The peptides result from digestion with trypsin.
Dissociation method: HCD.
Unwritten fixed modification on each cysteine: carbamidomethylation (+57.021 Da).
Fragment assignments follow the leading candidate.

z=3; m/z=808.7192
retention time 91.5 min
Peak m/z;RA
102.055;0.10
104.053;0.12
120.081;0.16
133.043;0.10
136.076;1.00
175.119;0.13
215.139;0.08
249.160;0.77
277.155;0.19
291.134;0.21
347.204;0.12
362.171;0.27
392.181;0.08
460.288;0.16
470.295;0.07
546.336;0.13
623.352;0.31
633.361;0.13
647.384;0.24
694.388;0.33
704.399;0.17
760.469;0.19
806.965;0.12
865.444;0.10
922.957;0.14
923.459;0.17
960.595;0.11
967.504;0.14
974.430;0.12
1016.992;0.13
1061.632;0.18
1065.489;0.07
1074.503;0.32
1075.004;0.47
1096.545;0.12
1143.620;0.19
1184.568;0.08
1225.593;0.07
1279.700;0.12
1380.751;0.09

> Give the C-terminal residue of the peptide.
Residue: arginine (R).

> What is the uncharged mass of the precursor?
The expression (m/z − 1.00728) × 3 evaluates to 2423.136 Da.

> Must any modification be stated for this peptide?
No modification to report.

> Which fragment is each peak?
175.12 = y1; 546.34 = y5; 647.38 = y6; 760.47 = y7; 1061.63 = y10; 1279.70 = y12; 1380.75 = y13; 865.44 = y16 2+; 922.96 = y17 2+; 1016.99 = y19 2+; 1074.50 = y20 2+; 277.16 = b2; 392.18 = b3; 1065.49 = y20-H2O 2+; 249.16 = a2; 215.14 = int(LT); 104.05 = Imm-M; 120.08 = Imm-F; 136.08 = Imm-Y; 923.46 = y17 2+ M+1; 1075.00 = y20 2+ M+1

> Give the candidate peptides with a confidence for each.
YLDGMDSDFTSMTSLLTGSVKR [99%]

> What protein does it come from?
BET1-like protein (BET1L, Q9NYM9), residues 52 to 73.

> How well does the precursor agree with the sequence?
The calculated m/z equals 808.7189; accordingly, the error equals +0.4 ppm.

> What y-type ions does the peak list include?
y1, y5, y6, y7, y10, y12, y13, y16, y17, y19 and y20.